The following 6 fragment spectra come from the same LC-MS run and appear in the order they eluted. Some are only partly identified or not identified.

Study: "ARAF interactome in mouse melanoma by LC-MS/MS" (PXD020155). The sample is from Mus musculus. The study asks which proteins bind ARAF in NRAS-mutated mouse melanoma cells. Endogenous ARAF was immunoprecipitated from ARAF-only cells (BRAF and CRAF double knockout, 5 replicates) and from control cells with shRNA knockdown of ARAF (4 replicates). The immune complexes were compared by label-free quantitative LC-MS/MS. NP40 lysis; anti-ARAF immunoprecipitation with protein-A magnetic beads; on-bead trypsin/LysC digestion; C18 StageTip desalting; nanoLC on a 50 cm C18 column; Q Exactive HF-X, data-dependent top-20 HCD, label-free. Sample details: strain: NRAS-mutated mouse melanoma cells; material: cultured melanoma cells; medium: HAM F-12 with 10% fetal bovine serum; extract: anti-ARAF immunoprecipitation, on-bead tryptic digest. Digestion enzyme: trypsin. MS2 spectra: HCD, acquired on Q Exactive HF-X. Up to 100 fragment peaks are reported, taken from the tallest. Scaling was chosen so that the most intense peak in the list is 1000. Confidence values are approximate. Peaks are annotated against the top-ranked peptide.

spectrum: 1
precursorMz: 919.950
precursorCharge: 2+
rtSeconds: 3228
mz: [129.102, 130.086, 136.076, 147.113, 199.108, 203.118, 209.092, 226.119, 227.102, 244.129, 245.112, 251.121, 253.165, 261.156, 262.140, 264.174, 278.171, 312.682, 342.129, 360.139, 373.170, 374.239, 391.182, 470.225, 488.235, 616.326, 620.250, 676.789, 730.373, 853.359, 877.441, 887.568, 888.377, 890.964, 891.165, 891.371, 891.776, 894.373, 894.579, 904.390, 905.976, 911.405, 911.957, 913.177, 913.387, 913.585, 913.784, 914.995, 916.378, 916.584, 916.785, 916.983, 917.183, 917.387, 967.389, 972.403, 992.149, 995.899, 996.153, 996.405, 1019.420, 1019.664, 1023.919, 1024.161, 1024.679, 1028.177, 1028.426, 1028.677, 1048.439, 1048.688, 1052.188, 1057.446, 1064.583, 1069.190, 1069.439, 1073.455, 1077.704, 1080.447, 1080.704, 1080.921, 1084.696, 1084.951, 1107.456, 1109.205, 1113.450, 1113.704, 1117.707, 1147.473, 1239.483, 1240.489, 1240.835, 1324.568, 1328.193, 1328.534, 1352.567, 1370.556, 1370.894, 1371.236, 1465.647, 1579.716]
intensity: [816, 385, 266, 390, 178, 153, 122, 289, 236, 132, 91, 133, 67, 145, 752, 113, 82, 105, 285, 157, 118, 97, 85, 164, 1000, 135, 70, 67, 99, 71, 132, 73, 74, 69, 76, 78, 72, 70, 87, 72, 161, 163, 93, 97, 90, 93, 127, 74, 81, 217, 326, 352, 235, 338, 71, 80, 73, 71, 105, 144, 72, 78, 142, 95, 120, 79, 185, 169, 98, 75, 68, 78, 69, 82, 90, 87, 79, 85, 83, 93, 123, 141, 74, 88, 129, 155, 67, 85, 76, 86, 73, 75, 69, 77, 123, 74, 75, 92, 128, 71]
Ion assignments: 129.102 = y1-H2O, 147.113 = y1, 130.086 = y1-NH3, 136.076 = Y immonium, 261.156 = y2, 244.129 = y2-NH3, 1465.647 = b12, 1352.567 = b11, 374.239 = y3, 1240.489 = b10 13C, 1239.483 = b10, 1107.456 = b9-H2O, 967.389 = b7, 620.250 = b10^2, 676.789 = b11^2
Match: YEEMREEASNILLNK
Probability correct: 0.90
Matched intensity: 20% | Protein's organism: Mus musculus

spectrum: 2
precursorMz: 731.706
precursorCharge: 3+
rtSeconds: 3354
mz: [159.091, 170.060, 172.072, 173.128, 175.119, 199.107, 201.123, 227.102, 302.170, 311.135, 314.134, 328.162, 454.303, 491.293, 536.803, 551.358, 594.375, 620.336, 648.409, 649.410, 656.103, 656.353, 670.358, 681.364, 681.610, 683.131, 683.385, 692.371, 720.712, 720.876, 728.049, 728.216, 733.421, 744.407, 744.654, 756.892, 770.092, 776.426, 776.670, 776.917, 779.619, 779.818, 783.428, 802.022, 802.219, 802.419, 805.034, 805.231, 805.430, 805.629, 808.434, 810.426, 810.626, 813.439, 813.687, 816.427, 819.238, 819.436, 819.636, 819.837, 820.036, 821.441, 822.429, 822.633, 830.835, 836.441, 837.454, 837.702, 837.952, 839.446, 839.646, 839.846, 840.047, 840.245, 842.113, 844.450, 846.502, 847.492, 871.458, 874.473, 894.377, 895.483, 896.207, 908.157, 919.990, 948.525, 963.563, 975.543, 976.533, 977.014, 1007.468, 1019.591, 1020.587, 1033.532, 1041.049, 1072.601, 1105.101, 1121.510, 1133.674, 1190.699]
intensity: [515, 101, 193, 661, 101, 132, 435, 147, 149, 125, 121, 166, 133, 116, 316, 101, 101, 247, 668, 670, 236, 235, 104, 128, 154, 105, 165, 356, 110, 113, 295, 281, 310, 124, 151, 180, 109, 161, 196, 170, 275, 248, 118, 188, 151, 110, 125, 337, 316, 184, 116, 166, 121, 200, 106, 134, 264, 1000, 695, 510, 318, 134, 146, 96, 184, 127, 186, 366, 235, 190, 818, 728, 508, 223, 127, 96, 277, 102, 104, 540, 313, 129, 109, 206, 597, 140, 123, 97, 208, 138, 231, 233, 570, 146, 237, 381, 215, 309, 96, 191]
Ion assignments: 1072.601 = y9, 536.803 = y9^2, 894.377 = b8, 733.421 = y6, 1121.510 = b10, 846.502 = y7, 620.336 = y5, 1007.468 = b9, 491.293 = y4, 975.543 = y8
Match: KGEESESFLNPELLETSRK
Probability correct: 0.90
Matched intensity: 11% | Protein's organism: Mus musculus
Likely also present: GNVGIGGSAVPPPPIK, 2+, precursor 730.42. Ions: 172.072 = b2, 328.162 = b4, 454.303 = y4, 551.358 = y5, 648.409 = y6, 1019.591 = y11

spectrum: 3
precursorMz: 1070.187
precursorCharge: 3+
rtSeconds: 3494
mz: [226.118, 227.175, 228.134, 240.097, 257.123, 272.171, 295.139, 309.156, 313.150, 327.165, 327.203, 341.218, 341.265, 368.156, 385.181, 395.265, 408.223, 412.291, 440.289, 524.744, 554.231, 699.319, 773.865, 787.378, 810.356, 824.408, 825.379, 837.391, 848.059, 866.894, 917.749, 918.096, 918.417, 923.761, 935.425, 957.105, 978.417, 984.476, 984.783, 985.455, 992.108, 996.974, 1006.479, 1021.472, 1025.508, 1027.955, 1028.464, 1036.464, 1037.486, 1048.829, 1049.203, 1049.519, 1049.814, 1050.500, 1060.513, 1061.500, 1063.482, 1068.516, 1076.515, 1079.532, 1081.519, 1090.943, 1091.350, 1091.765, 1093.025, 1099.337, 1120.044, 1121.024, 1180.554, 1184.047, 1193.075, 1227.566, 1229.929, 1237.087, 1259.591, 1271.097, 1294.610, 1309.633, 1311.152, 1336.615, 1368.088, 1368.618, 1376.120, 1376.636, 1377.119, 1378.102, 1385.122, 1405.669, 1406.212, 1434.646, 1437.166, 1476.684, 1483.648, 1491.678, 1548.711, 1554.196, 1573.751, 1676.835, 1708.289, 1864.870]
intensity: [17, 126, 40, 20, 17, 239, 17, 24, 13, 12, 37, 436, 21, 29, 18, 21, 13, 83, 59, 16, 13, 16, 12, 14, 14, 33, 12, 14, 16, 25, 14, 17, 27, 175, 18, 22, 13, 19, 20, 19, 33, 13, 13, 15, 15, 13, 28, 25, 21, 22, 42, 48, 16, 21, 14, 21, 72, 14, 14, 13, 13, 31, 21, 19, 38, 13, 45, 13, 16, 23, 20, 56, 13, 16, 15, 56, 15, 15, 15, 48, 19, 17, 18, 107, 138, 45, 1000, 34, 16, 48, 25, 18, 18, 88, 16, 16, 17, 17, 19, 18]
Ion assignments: 1385.122 = y23^2, 341.218 = b3, 227.175 = b2, 1376.636 = y23-NH3^2, 1491.678 = y25^2, 412.291 = a4, 1063.482 = y17^2, 440.289 = b4, 1227.566 = y20^2, 1271.097 = y21^2, 1336.615 = y22^2, 1434.646 = y24^2, 1120.044 = y18^2, 228.134 = int(LN), 327.203 = int(LNV), 1028.464 = y16^2 13C, 866.894 = y13^2, 1184.047 = y19^2, 385.181 = int(QQQ), 1376.120 = y23-H2O^2, 935.425 = y14^2, 257.123 = int(QQ), 524.744 = y8^2, 1309.633 = b23^2, 1027.955 = y16^2, 773.865 = y12^2
Match: ILNVPMSSQLAANHWNQQQAEQEERMR
Probability correct: 0.99
Matched intensity: 56% | Protein's organism: Mus musculus

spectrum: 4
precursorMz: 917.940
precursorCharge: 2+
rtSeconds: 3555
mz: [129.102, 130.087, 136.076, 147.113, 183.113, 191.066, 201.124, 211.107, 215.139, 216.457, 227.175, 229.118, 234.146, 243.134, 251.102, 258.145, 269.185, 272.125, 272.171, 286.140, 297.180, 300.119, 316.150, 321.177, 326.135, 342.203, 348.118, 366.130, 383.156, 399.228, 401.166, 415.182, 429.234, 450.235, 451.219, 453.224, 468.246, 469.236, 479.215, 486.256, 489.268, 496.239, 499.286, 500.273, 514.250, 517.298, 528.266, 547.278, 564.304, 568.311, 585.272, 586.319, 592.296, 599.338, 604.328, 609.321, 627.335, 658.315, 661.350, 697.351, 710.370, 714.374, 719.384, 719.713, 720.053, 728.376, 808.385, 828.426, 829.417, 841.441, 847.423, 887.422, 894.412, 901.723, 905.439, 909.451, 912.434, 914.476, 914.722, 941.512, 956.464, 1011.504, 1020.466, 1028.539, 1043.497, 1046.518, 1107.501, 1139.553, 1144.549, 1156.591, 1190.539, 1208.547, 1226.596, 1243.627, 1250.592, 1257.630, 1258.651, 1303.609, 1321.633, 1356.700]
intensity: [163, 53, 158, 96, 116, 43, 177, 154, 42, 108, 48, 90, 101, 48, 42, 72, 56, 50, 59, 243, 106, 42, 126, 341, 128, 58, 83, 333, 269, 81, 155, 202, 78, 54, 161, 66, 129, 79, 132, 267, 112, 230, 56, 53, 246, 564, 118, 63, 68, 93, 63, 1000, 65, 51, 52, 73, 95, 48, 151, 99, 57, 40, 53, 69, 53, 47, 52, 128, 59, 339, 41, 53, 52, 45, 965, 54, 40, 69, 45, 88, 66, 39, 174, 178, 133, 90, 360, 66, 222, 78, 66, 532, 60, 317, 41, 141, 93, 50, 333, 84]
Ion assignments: 586.319 = y6-H2O, 905.439 = y9, 517.298 = y5, 1208.547 = y12, 1107.501 = y11, 321.177 = y3, 841.441 = y9-CH4SO, 1321.633 = y13, 383.156 = b4-H2O, 486.256 = a5, 514.250 = b5, 286.140 = int(DGL), 496.239 = b5-H2O, 1144.549 = y12-CH4SO, 201.124 = a2, 1020.466 = y10, 129.102 = y1-H2O, 401.166 = b4, 211.107 = b2-H2O, 661.350 = y7, 1257.630 = y13-CH4SO, 1043.497 = y11-CH4SO, 326.135 = b3-H2O, 316.150 = a3, 234.146 = y2, 147.113 = y1, 627.335 = b6, 229.118 = b2, 609.321 = b6-H2O, 956.464 = y10-CH4SO, 1190.539 = y12-H2O, 453.224 = y9^2, 585.272 = int(PM[Oxidation]GSPV), 710.370 = b7-H2O, 499.286 = y5-H2O, 500.273 = y5-NH3, 887.422 = y9-H2O, 130.087 = y1-NH3, 604.328 = y6, 808.385 = y8, 599.338 = a6, 272.125 = int(VDG), 1303.609 = y13-H2O, 227.175 = int(LL), 728.376 = b7, 215.139 = int(LT), 300.119 = int(SDP), 912.434 = b9-H2O
Match: EVDGLLTSDPM[Oxidation]GSPVSSK
Probability correct: 0.99
Matched intensity: 65% | Protein's organism: Mus musculus
Likely also present: YSDLLSQSLNQPPASSK, 2+, precursor 917.96. Ions: 251.102 = b2, 366.130 = b3, 479.215 = b4, 489.268 = y5, 592.296 = b5, 714.374 = y7, 828.426 = y8, 1028.539 = y10, 1156.591 = y11, 1243.627 = y12

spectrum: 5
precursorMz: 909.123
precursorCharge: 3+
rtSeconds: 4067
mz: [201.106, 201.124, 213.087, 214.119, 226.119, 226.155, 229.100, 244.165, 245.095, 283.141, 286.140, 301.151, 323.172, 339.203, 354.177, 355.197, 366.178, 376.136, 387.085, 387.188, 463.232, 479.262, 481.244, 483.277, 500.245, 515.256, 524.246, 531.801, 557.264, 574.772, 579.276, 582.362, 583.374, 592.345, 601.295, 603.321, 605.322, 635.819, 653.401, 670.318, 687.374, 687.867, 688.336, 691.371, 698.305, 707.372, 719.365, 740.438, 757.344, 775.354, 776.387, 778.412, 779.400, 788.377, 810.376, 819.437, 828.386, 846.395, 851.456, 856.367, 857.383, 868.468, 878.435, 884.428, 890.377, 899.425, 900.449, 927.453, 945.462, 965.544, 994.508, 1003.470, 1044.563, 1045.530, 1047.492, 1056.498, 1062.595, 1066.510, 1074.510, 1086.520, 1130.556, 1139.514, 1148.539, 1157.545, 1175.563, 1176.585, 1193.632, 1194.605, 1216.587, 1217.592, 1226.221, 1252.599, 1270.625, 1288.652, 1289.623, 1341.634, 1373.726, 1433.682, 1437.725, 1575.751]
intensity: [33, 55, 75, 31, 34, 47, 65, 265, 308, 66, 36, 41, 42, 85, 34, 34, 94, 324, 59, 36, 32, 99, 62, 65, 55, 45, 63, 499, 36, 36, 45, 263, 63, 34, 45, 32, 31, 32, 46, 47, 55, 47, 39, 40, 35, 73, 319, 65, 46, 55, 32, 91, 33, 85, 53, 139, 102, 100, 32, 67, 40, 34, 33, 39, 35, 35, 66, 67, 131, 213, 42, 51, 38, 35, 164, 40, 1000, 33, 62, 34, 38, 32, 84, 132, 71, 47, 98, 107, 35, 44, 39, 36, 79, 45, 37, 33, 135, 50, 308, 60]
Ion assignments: 1062.595 = y10, 531.801 = y10^2, 376.136 = int(PM[Oxidation]M), 719.365 = y13^2, 1437.725 = y13, 245.095 = int(PM[Oxidation]), 244.165 = y2, 582.362 = y5, 965.544 = y9, 1373.726 = y13-CH4SO, 1157.545 = b13-H2O, 945.462 = b11, 828.386 = b10-H2O, 846.395 = b10, 1193.632 = y11, 339.203 = int(PIQ), 1270.625 = b14-H2O, 1175.563 = b13, 927.453 = b11-H2O, 283.141 = b4-H2O, 483.277 = y9^2, 740.438 = y7, 229.100 = int(MP), 1074.510 = b12, 481.244 = int(PPQSA), 775.354 = b9, 500.245 = b6, 226.155 = y2-H2O, 670.318 = b8-H2O, 757.344 = b9-H2O, 653.401 = y6, 1288.652 = b14, 601.295 = b7, 323.172 = int(PPQ), 301.151 = b4, 1056.498 = b12-H2O, 688.336 = b8, 387.188 = int(SAVE), 698.305 = int(PM[Oxidation]MPPQ), 226.119 = int(PQ), 355.197 = y3-NH3, 354.177 = b5-H2O, 201.106 = int(MP-CO), 851.456 = y8-NH3, 214.119 = b3
Match: AAASAQTSSAVETLPM[Oxidation]MPPQSAPIQPK
Probability correct: 0.90
Runners-up: AAASAQTSSAVETLPMM[Oxidation]PPQSAPIQPK (0.10)
These differ only in where the modification sits.
Matched intensity: 66% | Protein's organism: Mus musculus

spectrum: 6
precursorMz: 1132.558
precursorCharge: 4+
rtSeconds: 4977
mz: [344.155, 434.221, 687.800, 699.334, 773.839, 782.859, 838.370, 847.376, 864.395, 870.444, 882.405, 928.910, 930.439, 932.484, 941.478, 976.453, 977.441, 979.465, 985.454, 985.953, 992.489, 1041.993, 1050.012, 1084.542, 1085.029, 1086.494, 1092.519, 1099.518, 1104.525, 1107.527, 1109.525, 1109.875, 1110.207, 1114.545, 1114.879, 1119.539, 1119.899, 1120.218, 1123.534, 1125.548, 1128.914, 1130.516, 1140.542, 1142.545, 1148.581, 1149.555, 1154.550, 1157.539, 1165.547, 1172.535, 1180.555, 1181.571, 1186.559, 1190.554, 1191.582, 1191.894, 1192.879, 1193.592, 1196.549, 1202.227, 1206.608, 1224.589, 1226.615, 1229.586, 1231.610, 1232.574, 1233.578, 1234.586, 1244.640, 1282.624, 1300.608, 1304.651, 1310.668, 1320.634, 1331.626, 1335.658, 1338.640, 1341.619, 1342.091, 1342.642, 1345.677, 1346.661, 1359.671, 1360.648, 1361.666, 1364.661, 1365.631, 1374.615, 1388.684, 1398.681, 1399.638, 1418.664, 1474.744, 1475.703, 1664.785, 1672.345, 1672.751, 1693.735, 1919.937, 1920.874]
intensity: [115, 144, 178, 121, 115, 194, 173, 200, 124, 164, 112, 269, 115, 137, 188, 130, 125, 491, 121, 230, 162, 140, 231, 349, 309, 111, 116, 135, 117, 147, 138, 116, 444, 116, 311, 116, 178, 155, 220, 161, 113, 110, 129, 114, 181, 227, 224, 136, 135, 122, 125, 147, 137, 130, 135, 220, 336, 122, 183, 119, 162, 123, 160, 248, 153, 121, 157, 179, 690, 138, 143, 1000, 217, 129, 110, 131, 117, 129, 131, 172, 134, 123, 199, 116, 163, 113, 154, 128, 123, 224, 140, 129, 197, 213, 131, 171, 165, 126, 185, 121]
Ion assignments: 1304.651 = y23^2, 979.465 = y8, 1084.542 = y19^2, 1398.681 = y12, 847.376 = b15^2, 782.859 = b14^2, 1919.937 = b17, 838.370 = b15-H2O^2, 1107.527 = y9, 1140.542 = y20-NH3^2, 1693.735 = b15, 1180.555 = b21^2, 773.839 = b14-H2O^2, 882.405 = y15^2, 1130.516 = b10-H2O
Match: SLFGEDEKELGEETEIIPTLEPLPPHEVPGHQSVFMNEPR
Probability correct: 0.60